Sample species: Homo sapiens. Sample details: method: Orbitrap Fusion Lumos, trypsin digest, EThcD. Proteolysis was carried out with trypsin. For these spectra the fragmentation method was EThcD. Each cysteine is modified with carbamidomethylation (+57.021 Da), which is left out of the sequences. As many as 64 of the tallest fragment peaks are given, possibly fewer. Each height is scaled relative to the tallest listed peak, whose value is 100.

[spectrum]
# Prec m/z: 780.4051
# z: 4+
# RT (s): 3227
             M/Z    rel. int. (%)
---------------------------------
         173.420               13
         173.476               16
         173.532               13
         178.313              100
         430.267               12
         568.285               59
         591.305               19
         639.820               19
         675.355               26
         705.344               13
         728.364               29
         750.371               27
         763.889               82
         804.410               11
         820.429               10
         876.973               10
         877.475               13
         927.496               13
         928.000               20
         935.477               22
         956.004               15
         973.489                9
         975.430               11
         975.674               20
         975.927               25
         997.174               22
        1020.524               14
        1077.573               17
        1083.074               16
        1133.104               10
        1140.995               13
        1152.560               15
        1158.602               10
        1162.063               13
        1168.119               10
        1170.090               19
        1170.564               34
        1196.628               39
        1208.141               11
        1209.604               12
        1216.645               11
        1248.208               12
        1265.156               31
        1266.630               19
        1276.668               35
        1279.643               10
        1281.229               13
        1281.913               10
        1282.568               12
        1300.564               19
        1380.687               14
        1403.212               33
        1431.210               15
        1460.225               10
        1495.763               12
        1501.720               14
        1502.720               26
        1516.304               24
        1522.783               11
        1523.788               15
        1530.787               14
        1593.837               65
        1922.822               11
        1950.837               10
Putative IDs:
#1 ALNDHHVYLEGTLLKPNMVTAGHACTKK: high, 99%
Modified residues: only the fixed ones
Calculated monoisotopic mass: 3117.5852 Da
Error: +2.0 ppm
Backbone bonds with an ion: 17 of 27
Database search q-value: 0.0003
Measured neutral mass: 3117.591 Da
Stretches of unproven order: A1-N3, D4-H5, Y8-L9, K15-V19, T20-A21, A24-C25
Peak assignments: [(568.285, "c5+"), (591.305, "z5+"), (705.344, "c6+"), (728.364, "z6+"), (763.889, "z14++"), (804.410, "c7+"), (820.429, "z15++"), (876.973, "z16++"), (877.475, "z16++ isotope"), (927.496, "z17++"), (928.000, "z17++ isotope"), (935.477, "z25+++"), (956.004, "z18++"), (973.489, "y9+"), (997.174, "c27+++"), (1020.524, "z19++"), (1158.602, "z21++"), (1168.119, "c21++"), (1196.628, "c22++"), (1208.141, "z22++"), (1209.604, "c10+"), (1265.156, "c23++"), (1266.630, "c11+"), (1276.668, "z23++"), (1380.687, "c25++"), (1431.210, "c26++"), (1593.837, "c14+")]